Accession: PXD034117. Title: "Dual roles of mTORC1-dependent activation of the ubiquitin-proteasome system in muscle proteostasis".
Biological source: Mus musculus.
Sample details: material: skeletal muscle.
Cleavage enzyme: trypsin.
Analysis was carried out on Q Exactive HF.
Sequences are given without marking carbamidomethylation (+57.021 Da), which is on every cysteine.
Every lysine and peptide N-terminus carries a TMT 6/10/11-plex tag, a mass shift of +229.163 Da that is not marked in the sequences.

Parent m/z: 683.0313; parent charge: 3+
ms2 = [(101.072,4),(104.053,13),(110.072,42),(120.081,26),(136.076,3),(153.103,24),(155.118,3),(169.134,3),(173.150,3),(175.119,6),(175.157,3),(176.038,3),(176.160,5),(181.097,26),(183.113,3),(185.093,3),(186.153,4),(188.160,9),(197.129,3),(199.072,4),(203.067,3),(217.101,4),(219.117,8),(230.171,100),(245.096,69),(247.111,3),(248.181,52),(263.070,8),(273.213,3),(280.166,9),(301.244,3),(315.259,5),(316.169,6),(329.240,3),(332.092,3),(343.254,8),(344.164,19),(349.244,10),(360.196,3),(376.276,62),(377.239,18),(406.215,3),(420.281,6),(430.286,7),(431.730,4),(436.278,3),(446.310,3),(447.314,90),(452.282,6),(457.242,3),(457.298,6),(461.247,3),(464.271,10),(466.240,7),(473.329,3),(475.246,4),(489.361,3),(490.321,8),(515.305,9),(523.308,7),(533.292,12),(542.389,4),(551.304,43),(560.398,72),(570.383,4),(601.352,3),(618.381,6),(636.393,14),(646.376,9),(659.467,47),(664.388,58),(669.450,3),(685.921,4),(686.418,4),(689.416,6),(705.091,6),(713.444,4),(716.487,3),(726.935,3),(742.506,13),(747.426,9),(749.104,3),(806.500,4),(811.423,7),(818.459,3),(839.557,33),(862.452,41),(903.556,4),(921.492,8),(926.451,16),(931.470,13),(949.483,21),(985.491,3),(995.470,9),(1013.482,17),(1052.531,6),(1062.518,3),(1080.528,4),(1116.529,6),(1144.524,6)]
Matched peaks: y1 +K = 376.276 | y2 +A = 447.314 | y3 +L = 560.398 | y4 +V = 659.467 | y5 +M[Oxidation] = 806.500 | y6 +P = 903.556 | y6^2 = 452.282 | b1 +F = 377.239 | b2 +S = 464.271 | b3 +S = 551.304 | b4 +L = 664.388 | b5 +M[Oxidation] = 811.423 | b6 +D = 926.451 | b7 +S = 1013.482 | b8 +M = 1144.524 | y2-NH3 = 430.286 | y3-H2O = 542.389 | y5-CH4SO = 742.506 | y6-CH4SO = 839.557 | y6-CH4SO^2 = 420.281 | b3-H2O = 533.292 | b4-H2O = 646.376 | b5-CH4SO = 747.426 | b6-CH4SO = 862.452 | b7-CH4SO = 949.483 | b7-H2O = 995.470 | b8-CH4SO = 1080.528 | a1 = 349.244 | a2 = 436.278 | a3 = 523.308 | a4 = 636.393 | a7 = 985.491 | a8 = 1116.529 | int. DS = 203.067 | int. PM[Oxidation]-CO = 217.101 | int. M[Oxidation]V-CO = 219.117 | int. PM[Oxidation] = 245.096 | int. M[Oxidation]V = 247.111 | int. M[Oxidation]D = 263.070 | int. PM[Oxidation]V = 344.164 | int. M[Oxidation]VL = 360.196 | immonium M = 104.053 | immonium F = 120.081 | whole tag = 230.171
Best hit: FSSLM[Oxidation]DSMPM[Oxidation]VLAK
Confidence in the match: 0.99
Molecular formula: C84[13C]8H153N17[15N]2O26S3
Error: +5.6 ppm
Share of listed intensity explained: 71%
Backbone bonds with an ion: 13 of 13
From protein: Nebulin (Neb, A0A571BF58)
Location: 2694-2707
Organism: Mus musculus